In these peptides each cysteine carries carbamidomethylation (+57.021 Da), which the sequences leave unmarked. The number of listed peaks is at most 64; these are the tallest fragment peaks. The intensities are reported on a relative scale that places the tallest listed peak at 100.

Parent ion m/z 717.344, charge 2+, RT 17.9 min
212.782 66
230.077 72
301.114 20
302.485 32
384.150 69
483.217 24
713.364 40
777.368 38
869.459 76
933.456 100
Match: DNATVGVGM[Oxidation]GQVNR, probability 0.90
Modifications: oxidation on M9 | Calculated monoisotopic mass: 1432.6729 Da | Explained intensity: 82% | Cleavages seen: 4 of 13 | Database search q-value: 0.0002 | Source protein: Bifunctional phosphoribosylaminoimidazolecarboxamide formyltransferase/IMP cyclohydrolase (purH, A0ACD4B8Z2) | Location: 446-459 | Precursor neutral mass: 1432.673 Da | Order taken from the database: D1-N2, T4-V5, G6-V7, G8-R14
Peak assignments:
777.368	y7
933.456	y9 +GV
230.077	b2 +DN
301.114	b3 +A
713.364	y7-CH4SO
869.459	y9-CH4SO
384.150	b4-H2O
483.217	b5-H2O

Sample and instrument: Species: Microbacterium sp. Experimental condition: strain: HG3. Digestion enzyme: trypsin. Recorded on Q Exactive HF.